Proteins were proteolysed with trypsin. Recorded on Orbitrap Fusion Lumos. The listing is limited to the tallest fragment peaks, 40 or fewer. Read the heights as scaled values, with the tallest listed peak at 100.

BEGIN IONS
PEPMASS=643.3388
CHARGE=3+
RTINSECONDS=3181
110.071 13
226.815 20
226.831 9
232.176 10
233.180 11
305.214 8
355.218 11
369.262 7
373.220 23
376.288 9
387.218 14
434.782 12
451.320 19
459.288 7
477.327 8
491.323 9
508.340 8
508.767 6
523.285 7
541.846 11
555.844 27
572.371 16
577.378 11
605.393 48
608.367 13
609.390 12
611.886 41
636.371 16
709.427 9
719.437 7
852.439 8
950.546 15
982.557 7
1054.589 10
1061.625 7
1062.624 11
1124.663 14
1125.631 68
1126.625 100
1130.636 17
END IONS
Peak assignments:
451.32 → y1
508.34 → y2
605.39 → y3
719.44 → y4
523.29 → b2
636.37 → b3
387.22 → b4++
459.29 → b2-CH4SO
572.37 → b3-CH4SO
709.43 → b4-CH4SO
110.07 → imm H
305.21 → tag ion
Call: (tmtpro)-AM(ox)LHFC(cam)ENPGK(tmtpro)
Posterior probability: 99%
Modifications: a TMTpro tag on the N-terminus, oxidation on M2, carbamidomethylation on C6 and a TMTpro tag on K11
Elemental formula: C72[13C]14H136N18[15N]4O23S2
Share of listed intensity explained: 25%
Backbone bonds with an ion: 7 of 10
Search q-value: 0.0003
Order taken from the database: A1-M2, F5-E7